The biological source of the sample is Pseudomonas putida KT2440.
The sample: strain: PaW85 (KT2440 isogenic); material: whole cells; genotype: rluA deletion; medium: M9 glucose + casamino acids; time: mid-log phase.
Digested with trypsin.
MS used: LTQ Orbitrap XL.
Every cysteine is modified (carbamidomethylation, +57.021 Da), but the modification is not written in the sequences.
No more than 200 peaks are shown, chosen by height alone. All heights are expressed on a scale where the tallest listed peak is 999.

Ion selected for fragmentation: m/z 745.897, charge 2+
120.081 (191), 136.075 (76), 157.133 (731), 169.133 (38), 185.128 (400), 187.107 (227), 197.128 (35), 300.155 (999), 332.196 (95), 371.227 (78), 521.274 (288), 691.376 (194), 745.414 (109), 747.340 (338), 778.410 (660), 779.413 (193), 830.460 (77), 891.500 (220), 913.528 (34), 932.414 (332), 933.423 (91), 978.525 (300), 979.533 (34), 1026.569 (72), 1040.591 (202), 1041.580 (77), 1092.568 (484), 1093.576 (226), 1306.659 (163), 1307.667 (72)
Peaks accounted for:
521.274: y4
691.376: y6
778.410: y7
891.500: y8
978.525: y9
1092.568: y10
1306.659: y12
185.128: b2
300.155: b3
157.133: a2
371.227: int. ISGI
779.413: y7 iso1
979.533: y9 iso1
1093.576: y10 iso1
1307.667: y12 iso1
Sequence: AIDVNSISGICLTK, probability 50% or AIDVNSISGLCLTK, probability 50%
Mass alone cannot separate the I and L versions.
Neutral mass: 1489.779 Da